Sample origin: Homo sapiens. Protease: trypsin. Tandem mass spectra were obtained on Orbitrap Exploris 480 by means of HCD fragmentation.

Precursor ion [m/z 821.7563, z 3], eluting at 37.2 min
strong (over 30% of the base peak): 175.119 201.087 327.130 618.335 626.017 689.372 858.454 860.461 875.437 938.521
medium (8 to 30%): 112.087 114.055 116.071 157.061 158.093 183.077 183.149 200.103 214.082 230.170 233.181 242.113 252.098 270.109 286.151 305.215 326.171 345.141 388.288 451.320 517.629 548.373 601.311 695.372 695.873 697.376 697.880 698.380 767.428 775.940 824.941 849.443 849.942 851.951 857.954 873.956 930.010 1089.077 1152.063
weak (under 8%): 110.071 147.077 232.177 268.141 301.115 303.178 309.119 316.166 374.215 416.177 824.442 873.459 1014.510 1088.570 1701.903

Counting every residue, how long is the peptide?
21 residues long.

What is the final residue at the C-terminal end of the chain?
Arginine, written R.

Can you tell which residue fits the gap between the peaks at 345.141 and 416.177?
The gap equals 71.036 and corresponds to alanine (A), which has a residue mass of 71.037.

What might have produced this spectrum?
{"(ac)-ASSGAGDPLDSK(tmtpro)RGEAPFAQR": "99%"}

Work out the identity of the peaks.
immonium R-NH3 (112.087), b(1) (114.055), y(1)-NH3 (158.093), y(1) (175.119), b(2)-H2O (183.077), internal AQ (200.103), b(2) (201.087), b(3)-H2O (270.109), y(2)-NH3 (286.151), internal GAGD (301.115), y(2) (303.178), intact tag (305.215), internal APF (316.166), internal DPL (326.171), b(4)-H2O (327.130), b(4) (345.141), y(3) (374.215), b(5) (416.177), y(5)-NH3 (601.311), y(5) (618.335), y(6) (689.372), y(11)-NH3 2+ (767.428), y(11) 2+ (775.940), y(12)-H2O 2+ (824.442), y(12)-NH3 2+ (824.941), y(8) (875.437), y(14)-NH3 2+ (930.010), y(14) 2+ (938.521), y(9)-NH3 (1014.510), y(18) 2+ (1088.570), y(18) 2+ isotope (1089.077)

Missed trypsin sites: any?
Cleavage was missed after K12 and R13, for a total of 2.